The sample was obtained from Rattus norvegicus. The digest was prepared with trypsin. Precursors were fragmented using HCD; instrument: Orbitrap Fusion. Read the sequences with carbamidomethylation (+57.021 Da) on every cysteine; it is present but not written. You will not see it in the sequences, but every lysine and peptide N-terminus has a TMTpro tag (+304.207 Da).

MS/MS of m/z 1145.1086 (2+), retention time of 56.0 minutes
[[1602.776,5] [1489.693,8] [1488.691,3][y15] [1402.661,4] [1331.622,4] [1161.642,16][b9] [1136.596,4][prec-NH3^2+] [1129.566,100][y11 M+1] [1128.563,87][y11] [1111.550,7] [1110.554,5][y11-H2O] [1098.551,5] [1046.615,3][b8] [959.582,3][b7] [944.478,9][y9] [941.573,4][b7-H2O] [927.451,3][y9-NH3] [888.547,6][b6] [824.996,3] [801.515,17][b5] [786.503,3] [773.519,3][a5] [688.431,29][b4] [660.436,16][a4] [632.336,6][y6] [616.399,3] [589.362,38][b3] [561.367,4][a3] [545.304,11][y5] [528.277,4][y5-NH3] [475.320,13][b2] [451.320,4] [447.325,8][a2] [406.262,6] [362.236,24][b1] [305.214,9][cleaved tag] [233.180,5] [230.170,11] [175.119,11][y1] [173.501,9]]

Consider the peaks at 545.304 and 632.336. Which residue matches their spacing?
The peaks are 87.032 apart, matching serine (S) with residue mass 87.032.

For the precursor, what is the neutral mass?
The neutral mass is 2288.203 Da, from (m/z − 1.00728) × 2.

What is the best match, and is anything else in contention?
GLNVLSASDPSPSQSPSSVR
P(correct): 99%

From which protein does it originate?
Pleckstrin homology domain containing A5 (Plekha5, E9PTG5), residues 1088 to 1107.